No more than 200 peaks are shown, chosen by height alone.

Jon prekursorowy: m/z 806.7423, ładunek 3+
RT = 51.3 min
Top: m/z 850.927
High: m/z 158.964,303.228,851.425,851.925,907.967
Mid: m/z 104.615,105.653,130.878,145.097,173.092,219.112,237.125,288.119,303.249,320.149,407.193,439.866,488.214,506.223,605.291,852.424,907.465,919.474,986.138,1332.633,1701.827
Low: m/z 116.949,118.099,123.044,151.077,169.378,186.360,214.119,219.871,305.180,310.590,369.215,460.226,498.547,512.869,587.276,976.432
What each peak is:
1332.63: y12
850.93: y16(2+)
907.47: y17(2+)
173.09: b2
288.12: b3
506.22: b5
605.29: b6
488.21: b5-18
587.28: b6-18
145.10: a2
219.11: internal FA
369.22: internal IPTG
851.43: y16(2+) M+1
851.93: y16(2+) M+2
852.42: y16(2+) M+3
907.97: y17(2+) M+1
Candidates:
1. TADFAVIPTGISDQSGDRPELTK (confidence 0.90)
Chemical formula: C104H168N28O38 | Theoretical neutral mass: 2417.2074 Da | Intensity explained: 63% | Backbone bonds with an ion: 6 of 22 | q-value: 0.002 | Protein: Slr0907 protein (slr0907, Q55374) | Position in protein: 274-296 | Organism: Synechocystis sp. | Neutral mass: 2417.205 Da | Order taken from the database: T1-A2, F4-A5, P8-I11, S12-K23

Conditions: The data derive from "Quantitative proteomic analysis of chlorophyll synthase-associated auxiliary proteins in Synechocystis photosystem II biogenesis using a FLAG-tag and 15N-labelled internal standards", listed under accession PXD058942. Sample source (organism): Synechocystis sp. PCC 6803. Experimental condition: strain: FLAG-ChlG/ΔchlG/ΔhliC; genotype: FLAG-tagged ChlG, chlG deletion, hliC knockout; material: thylakoid membranes; treatment: high light (300 µmol photons m-2 s-1); time: 2 h high light; medium: BG11; extract: anti-FLAG pulldown of FLAG-ChlG complexes. Digest: trypsin. Acquired on Q Exactive HF.